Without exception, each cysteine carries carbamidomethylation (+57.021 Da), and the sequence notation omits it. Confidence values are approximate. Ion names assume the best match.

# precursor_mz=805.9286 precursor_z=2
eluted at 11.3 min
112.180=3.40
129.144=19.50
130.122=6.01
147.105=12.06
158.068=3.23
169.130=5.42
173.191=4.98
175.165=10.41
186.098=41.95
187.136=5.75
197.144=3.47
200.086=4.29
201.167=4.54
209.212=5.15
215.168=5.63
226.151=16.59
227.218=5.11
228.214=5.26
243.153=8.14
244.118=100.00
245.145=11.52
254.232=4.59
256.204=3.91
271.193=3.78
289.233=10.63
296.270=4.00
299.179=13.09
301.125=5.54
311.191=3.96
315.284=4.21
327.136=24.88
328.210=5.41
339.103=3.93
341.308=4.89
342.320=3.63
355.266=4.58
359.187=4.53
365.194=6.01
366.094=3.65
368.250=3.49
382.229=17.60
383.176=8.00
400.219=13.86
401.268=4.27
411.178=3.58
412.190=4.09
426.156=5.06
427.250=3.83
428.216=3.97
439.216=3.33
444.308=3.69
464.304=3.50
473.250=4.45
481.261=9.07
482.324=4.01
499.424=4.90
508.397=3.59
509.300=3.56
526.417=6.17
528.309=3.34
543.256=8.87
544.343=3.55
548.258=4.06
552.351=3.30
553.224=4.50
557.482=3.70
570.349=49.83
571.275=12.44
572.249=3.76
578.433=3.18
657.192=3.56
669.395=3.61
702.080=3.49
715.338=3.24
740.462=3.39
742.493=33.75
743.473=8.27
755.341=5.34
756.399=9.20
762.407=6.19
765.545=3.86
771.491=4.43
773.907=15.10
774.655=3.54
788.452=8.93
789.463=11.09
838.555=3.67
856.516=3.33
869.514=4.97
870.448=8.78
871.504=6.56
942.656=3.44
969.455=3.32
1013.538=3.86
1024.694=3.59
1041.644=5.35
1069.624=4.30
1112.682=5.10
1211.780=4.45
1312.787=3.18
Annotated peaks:
- y3 +DPK, 359.187
- y4 +N, 473.250
- y7 +SVP, 756.399
- y8 +N, 870.448
- b3 +ANI, 299.179
- b4 +T, 400.219
- y10-NH3++, 548.258
- b4-H2O, 382.229
- b5-H2O, 481.261
Best match: ANITVNKNSVPNDPK 0.90
PTMs: none | Chemical formula: C68H115N21O24 | Monoisotopic mass: 1609.8424 Da | Backbone bonds with an ion: 6 of 14 | From protein: Serine hydroxymethyltransferase (glyA, Q8XA55) | Position in protein: 340-354 | Precursor neutral mass: 1609.843 Da

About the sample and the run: The sample originates from Escherichia coli. Clinical Escherichia coli and Klebsiella pneumoniae isolates were profiled by whole genome sequencing, broth microdilution susceptibility testing and shotgun proteomics to see which antimicrobial resistance proteins can be detected by LC-MS/MS and explain resistance to beta-lactams, aminoglycosides and fluoroquinolones. Protein abundances, including porins, were compared between resistant and susceptible isolates. Conditions of this sample: material: cell pellet; medium: Mueller-Hinton II broth; time: overnight culture. The sample was digested using trypsin. These are HCD spectra acquired on Orbitrap Fusion Lumos.